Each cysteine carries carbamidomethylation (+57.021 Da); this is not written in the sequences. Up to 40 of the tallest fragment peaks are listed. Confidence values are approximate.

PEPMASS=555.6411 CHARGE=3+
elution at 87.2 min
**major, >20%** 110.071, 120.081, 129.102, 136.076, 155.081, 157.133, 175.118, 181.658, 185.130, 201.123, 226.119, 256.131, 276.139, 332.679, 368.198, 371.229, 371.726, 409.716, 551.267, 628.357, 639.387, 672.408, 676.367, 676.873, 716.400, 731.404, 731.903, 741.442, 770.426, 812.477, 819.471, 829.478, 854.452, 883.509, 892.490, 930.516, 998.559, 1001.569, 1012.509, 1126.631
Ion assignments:
  551.267 b4
  368.198 b6++
  716.400 y7
  276.139 b4++
  129.102 y1-H2O
  409.716 b7-H2O++
  110.071 Imm-H
  930.516 y9
  332.679 b5++
  829.478 y8
  1001.569 y10
Sequence: RQEHLATLGLDLGNK
Confidence in the match: 90%
Elemental formula: C71H121N23O23; Calculated monoisotopic mass: 1663.9006 Da; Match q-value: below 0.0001; Source protein: Methyltransferase type 12 domain-containing protein (Rv2954c, I6X5U4); Observed mass: 1663.901 Da; Stretches of unproven order: R1-H4, G9-K15

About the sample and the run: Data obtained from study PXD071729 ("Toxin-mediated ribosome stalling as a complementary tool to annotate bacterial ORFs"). The sample analysed here came from Mycobacterium tuberculosis H37Rv. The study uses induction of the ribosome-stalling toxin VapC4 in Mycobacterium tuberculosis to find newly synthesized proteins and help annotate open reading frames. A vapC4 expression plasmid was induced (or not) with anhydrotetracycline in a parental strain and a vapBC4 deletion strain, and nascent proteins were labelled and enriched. Cleavage enzyme: trypsin. Instrument used: Orbitrap Eclipse.